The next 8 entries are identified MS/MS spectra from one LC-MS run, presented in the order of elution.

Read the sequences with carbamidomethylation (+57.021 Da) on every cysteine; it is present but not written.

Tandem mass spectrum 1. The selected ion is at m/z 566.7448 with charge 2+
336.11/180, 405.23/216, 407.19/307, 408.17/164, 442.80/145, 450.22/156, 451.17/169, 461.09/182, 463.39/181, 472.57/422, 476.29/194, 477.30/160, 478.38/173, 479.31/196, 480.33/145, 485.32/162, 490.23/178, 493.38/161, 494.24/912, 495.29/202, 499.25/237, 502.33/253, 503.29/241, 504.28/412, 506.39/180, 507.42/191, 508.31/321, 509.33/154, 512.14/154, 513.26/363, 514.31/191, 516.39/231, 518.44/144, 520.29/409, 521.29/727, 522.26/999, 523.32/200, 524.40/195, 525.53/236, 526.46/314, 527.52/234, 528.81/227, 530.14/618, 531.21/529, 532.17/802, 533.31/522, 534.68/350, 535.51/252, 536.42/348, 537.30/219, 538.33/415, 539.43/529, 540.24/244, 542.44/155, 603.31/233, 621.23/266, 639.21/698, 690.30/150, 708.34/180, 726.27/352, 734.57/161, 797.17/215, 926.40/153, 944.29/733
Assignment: YESSTASAM[Oxidation]VA
Confidence in the match: strong, 90%
Chemical formula: C46H73N11O20S
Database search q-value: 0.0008
Species: Trypanosoma cruzi
Explained peaks: [(336.11, "y3"), (407.19, "y4"), (494.24, "y5"), (495.29, "y5 isotope"), (621.23, "b6-H2O"), (639.21, "b6"), (708.34, "b7-H2O"), (726.27, "b7"), (926.40, "b9-H2O"), (944.29, "b9")]

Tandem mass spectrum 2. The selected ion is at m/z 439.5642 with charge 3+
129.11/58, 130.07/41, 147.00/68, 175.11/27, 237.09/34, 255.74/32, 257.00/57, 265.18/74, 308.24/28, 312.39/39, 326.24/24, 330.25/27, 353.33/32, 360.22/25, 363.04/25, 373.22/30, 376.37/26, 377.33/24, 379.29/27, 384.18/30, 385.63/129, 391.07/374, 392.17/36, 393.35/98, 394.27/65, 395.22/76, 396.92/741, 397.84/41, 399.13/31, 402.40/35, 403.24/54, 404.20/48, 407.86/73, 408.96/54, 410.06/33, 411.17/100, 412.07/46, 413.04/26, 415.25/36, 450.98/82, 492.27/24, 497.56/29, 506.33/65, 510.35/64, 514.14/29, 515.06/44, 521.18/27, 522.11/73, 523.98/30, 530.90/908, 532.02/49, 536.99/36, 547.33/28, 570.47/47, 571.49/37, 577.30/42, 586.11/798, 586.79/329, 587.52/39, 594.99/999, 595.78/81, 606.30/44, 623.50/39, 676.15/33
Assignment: GAQCNYLHIIK
Confidence in the match: very strong, 99%
Chemical formula: C58H93N17O16S
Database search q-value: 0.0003
Species: Trypanosoma cruzi
Explained peaks: [(147.00, "y1"), (373.22, "y3"), (393.35, "y6(2+)"), (396.92, "y9(3+)"), (450.98, "y7(2+)"), (510.35, "y4"), (530.90, "y8(2+)"), (586.11, "b10(2+)"), (594.99, "y9(2+)")]

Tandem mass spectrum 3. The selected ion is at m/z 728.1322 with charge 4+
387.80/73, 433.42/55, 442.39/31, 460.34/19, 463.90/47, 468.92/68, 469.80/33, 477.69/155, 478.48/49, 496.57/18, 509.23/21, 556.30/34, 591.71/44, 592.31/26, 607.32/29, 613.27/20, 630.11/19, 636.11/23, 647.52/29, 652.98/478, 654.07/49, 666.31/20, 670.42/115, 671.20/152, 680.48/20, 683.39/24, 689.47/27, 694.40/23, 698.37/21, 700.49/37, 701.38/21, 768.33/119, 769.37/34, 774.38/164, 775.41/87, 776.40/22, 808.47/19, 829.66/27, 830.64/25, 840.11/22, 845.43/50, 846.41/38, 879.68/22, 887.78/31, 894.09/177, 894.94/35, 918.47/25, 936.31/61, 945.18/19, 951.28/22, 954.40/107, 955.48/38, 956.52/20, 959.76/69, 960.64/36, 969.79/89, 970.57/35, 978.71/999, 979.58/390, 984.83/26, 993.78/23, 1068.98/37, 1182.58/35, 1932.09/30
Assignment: ETPSEKNPAPTVYKFEVFAPNFVVAK
Confidence in the match: strong, 90%
Chemical formula: C137H205N31O39
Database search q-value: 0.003
Explained peaks: [(387.80, "y7(2+)"), (442.39, "b8(2+)"), (477.69, "b9(2+)"), (652.98, "y17(3+)"), (670.42, "y18-H2O(3+)"), (768.33, "b7-H2O"), (774.38, "y7"), (775.41, "y7 isotope"), (879.68, "y15(2+)"), (894.09, "y24(3+)"), (936.31, "b9-H2O"), (954.40, "b9"), (955.48, "b9 isotope"), (959.76, "b17(2+)"), (969.79, "y17-H2O(2+)"), (978.71, "y17(2+)")]

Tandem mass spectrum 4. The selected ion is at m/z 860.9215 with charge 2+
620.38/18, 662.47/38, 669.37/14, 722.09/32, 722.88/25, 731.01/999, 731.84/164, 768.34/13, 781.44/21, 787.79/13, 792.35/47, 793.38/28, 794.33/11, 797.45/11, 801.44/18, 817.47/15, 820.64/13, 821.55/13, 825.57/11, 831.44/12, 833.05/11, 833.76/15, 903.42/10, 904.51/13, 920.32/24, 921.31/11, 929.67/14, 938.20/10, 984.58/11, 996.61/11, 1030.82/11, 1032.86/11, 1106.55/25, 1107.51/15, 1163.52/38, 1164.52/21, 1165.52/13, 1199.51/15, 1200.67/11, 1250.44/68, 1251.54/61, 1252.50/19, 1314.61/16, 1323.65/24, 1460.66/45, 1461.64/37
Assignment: FIPISGWQGDNMIDK
Confidence in the match: very strong, 99%
Chemical formula: C78H117N19O23S
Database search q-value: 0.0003
Species: Trypanosoma cruzi
Explained peaks: [(731.01, "y13(2+)"), (792.35, "y7"), (793.38, "y7 isotope"), (920.32, "y8"), (921.31, "y8 isotope"), (1106.55, "y9"), (1107.51, "y9 isotope"), (1163.52, "y10"), (1164.52, "y10 isotope"), (1250.44, "y11"), (1251.54, "y11 isotope"), (1460.66, "y13"), (1461.64, "y13 isotope")]

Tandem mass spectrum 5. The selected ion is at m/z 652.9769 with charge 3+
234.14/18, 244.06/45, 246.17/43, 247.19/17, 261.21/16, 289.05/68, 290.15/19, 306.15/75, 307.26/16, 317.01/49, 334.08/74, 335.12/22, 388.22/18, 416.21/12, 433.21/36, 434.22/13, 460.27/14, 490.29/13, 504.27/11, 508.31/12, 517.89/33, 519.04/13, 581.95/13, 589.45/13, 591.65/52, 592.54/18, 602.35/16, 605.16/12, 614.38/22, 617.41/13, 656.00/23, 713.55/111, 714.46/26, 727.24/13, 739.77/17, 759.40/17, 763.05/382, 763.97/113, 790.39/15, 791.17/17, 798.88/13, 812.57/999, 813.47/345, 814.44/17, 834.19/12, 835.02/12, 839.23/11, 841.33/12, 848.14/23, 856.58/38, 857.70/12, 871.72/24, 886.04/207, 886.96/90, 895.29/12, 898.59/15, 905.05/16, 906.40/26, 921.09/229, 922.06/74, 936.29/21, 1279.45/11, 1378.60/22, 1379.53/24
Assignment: WFVVDEFDRCLEDVK
Confidence in the match: very strong, 99%
Chemical formula: C89H129N21O27S
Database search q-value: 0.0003
Species: Trypanosoma cruzi
Explained peaks: [(246.17, "y2"), (306.15, "a2"), (334.08, "b2"), (433.21, "b3"), (434.22, "b3 isotope"), (517.89, "y8(2+)"), (656.00, "y10(2+)"), (713.55, "y11(2+)"), (763.05, "y12(2+)"), (812.57, "y13(2+)"), (856.58, "b13(2+)"), (886.04, "y14(2+)")]

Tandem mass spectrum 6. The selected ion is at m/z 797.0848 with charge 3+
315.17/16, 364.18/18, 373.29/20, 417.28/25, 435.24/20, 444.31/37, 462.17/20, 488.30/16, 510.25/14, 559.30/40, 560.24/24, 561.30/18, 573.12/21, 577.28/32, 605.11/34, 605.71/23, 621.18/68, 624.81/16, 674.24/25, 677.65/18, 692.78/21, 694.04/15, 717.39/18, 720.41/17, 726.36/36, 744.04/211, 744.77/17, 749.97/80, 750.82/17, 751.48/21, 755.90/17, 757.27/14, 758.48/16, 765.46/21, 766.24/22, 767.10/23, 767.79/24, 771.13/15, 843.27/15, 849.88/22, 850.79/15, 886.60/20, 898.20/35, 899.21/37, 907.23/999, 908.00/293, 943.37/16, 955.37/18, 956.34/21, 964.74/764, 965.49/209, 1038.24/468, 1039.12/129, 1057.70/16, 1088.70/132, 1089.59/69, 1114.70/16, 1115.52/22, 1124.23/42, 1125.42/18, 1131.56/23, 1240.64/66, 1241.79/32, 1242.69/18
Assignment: AAATFDPTNFLPEGAVLLNDGKK
Confidence in the match: very strong, 99%
Chemical formula: C108H169N27O34
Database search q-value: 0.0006
Species: Trypanosoma cruzi
Explained peaks: [(462.17, "b5"), (559.30, "b6-H2O"), (577.28, "b6"), (605.11, "y17(3+)"), (907.23, "y17(2+)"), (964.74, "y18(2+)"), (1038.24, "y19(2+)"), (1088.70, "y20(2+)"), (1124.23, "y21(2+)"), (1131.56, "b11-H2O"), (1240.64, "y12"), (1241.79, "y12 isotope")]

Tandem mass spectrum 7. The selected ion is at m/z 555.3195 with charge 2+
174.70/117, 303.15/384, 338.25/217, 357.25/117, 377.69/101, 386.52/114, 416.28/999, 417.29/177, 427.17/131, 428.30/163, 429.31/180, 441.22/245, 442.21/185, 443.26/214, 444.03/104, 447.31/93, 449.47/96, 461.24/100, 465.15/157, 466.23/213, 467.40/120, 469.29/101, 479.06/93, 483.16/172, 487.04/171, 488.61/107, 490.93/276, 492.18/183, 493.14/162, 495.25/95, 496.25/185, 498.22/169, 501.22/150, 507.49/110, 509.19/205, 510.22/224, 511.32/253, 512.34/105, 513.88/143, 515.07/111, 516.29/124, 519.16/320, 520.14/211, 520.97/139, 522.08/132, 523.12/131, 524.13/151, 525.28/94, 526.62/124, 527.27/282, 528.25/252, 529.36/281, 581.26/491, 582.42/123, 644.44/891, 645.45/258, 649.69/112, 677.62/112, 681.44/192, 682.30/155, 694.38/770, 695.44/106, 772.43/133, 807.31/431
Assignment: [Gln->pyro-Glu]-QLLQDIIQR
Confidence in the match: very strong, 99%
Chemical formula: C49H84N14O15
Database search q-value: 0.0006
Species: Trypanosoma cruzi
Explained peaks: [(303.15, "y2"), (338.25, "b3"), (416.28, "y3"), (417.29, "y3 isotope"), (466.23, "b4"), (529.36, "y4"), (581.26, "b5"), (582.42, "b5 isotope"), (644.44, "y5"), (645.45, "y5 isotope"), (694.38, "b6"), (695.44, "b6 isotope"), (772.43, "y6")]

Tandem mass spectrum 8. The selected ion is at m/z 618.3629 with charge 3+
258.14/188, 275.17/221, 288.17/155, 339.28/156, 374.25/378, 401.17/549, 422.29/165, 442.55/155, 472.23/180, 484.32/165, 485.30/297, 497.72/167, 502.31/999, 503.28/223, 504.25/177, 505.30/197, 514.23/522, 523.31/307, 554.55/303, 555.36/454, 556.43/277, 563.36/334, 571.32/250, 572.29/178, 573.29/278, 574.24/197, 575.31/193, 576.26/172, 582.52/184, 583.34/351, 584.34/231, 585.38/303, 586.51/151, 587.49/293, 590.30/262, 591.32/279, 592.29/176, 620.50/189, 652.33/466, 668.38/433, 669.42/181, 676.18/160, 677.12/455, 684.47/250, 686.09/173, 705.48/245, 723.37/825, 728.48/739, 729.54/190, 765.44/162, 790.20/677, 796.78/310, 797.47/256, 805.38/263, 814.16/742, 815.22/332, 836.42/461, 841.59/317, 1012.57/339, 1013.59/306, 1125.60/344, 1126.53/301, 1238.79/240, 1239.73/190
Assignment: IIDAAALESQLLLQVQK
Confidence in the match: very strong, 99%
Chemical formula: C83H145N21O26
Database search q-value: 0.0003
Species: Trypanosoma cruzi
Explained peaks: [(258.14, "y2-NH3"), (275.17, "y2"), (374.25, "y3"), (484.32, "b5"), (485.30, "y8(2+) or y4-NH3"), (502.31, "y4"), (503.28, "y4 isotope"), (554.55, "b11-H2O(2+)"), (555.36, "b6"), (563.36, "b11(2+)"), (668.38, "b7"), (669.42, "b7 isotope"), (728.48, "y6"), (729.54, "y6 isotope"), (790.20, "b15(2+)"), (797.47, "b8"), (814.16, "y15(2+)"), (841.59, "y7"), (1012.57, "b10"), (1125.60, "b11"), (1126.53, "b11 isotope"), (1238.79, "b12"), (1239.73, "b12 isotope")]

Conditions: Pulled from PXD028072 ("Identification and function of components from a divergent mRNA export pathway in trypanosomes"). Species: Trypanosoma cruzi Dm28c. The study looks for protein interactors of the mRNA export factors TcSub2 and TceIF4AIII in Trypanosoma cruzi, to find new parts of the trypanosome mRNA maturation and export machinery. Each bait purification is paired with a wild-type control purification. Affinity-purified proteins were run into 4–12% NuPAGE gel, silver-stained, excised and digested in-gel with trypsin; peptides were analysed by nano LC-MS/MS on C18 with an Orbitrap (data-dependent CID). Sample conditions: strain: Dm28c; treatment: pull-down bait TcSub2. Peptides were produced with trypsin as the protease. Mass spectrometer used: LTQ Orbitrap XL ETD. MS2 resolution: low (0.5 m/z tolerance).